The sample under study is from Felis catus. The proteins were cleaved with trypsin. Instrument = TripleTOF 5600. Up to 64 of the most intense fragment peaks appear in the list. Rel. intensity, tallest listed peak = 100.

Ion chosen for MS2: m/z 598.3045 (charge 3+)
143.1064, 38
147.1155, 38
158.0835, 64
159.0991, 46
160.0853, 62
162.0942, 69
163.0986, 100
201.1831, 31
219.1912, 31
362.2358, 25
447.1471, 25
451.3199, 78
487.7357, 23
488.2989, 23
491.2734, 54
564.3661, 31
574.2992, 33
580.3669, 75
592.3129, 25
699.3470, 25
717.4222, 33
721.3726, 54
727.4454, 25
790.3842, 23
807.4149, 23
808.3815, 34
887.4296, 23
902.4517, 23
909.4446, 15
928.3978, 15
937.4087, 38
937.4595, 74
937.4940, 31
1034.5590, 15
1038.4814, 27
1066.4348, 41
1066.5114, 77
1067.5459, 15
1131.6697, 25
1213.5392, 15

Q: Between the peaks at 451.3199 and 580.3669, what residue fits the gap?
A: Gap of 129.0470 observed, consistent with residue mass 129.0426 for glutamate (E).

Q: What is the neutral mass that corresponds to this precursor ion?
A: 1791.892 Da. Working: subtract the proton mass 1.00728 from the m/z, then multiply by 3.

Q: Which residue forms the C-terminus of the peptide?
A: Lysine, written K.

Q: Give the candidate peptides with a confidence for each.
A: (itraq8)-GETESEEFEK(itraq8)
Conf.: high

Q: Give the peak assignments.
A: 362.2358 b(1), 451.3199 y(1), 491.2734 b(2), 580.3669 y(2), 592.3129 b(3), 721.3726 b(4), 790.3842 b(5)-H2O, 909.4446 a(6), 937.4595 b(6), 1213.5392 b(8)